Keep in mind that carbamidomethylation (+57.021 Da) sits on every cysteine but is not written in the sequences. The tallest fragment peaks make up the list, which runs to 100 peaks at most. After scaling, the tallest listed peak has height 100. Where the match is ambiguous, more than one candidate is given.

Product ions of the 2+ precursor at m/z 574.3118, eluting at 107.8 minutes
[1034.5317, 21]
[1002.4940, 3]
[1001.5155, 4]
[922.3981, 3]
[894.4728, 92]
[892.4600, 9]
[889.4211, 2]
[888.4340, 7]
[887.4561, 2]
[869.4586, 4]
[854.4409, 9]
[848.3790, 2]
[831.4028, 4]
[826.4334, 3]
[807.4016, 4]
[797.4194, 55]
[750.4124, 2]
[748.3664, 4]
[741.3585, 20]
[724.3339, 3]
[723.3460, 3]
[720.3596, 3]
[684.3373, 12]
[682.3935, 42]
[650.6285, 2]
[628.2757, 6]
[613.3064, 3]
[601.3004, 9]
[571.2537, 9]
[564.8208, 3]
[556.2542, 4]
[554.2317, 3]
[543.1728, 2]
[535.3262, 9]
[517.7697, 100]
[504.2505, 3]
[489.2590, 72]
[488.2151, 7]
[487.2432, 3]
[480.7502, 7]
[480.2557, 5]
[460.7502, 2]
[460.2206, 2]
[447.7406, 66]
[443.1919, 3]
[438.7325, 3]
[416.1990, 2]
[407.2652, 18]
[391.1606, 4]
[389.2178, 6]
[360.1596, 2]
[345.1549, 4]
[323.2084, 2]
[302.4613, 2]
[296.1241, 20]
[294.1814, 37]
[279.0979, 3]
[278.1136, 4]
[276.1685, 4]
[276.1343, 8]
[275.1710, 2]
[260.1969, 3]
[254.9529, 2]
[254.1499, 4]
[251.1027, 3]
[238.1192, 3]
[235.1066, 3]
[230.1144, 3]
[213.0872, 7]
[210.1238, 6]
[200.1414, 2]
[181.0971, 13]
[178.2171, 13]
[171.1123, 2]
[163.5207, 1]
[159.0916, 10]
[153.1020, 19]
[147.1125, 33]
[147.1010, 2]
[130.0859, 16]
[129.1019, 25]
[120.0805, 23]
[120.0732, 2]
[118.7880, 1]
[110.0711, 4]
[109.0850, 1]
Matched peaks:
120.08  imm F
129.10  y(1)-H2O
130.09  y(1)-NH3
147.11  y(1)
153.10  b(2)-H2O
171.11  b(2)
181.10  T(-18.01)P internal
213.09  PD internal
238.12  GT(-18.01)P internal
254.15  b(3)
276.13  FQ internal
276.17  y(2)-H2O
278.11  T(-18.01)PD-H2O internal
294.18  y(2)
296.12  T(-18.01)PD internal
389.22  FQL internal
391.16  DFQ internal
407.27  y(3)
438.73  y(7)-H2O++
443.19  T(-18.01)PDF internal
447.74  y(7)++
480.26  y(8)-H2O++
480.75  y(8)-NH3++
488.22  PDFQ internal
489.26  y(8)++
517.77  y(9)++
535.33  y(4)
601.30  PDFQL internal
682.39  y(5)
723.35  b(7)-H2O
724.33  b(7)-NH3
741.36  b(7)
748.37  PDFQLF internal
797.42  y(6)
854.44  b(8)
894.47  y(7)
1001.52  b(9)
1034.53  y(9)
Likeliest peptide: LGT(-18.01)PDFQLFK [90%]
Error: +1.5 ppm | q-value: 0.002 | Measured neutral mass: 1146.609 Da

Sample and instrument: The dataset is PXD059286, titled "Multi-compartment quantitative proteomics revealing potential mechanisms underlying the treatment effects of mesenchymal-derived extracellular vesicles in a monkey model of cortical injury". Sampled organism(s): Macaca mulatta. Protein digestion was performed with trypsin. The peptide ions were fragmented by HCD; the mass spectrometer was Orbitrap Fusion Lumos.